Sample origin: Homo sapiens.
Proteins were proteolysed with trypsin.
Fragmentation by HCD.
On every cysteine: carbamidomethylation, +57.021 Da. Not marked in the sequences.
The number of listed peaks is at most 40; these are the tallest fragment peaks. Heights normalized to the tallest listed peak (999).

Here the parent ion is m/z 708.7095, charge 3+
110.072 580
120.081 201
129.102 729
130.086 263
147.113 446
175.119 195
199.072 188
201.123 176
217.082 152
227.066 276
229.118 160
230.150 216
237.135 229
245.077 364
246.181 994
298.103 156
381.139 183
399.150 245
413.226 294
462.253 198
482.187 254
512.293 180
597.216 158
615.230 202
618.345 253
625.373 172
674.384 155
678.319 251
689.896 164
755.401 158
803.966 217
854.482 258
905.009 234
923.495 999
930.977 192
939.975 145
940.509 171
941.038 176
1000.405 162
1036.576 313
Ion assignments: 147.113 [y1+], 246.181 [y2+], 618.345 [y6+], 755.401 [y7+], 923.495 [y9+], 462.253 [y9++], 1036.576 [y10+], 803.966 [y15++], 854.482 [y16++], 905.009 [y17++], 245.077 [b2+], 939.975 [b18++], 129.102 [y1-H2O+], 130.086 [y1-NH3+], 227.066 [b2-H2O+], 298.103 [b3-H2O+], 399.150 [b4-H2O+], 615.230 [b6-H2O+], 930.977 [b18-H2O++], 217.082 [a2+], 201.123 [internal TV], 229.118 [internal DL], 230.150 [internal TK], 110.072 [Imm-H]
Putative IDs: {"EN[+0.9840]ATTDLLTKLPAHTVGDVK": 0.99}
Modifications: deamidation on N2 | Calculated mass: 2123.1110 Da | Matched intensity: 72%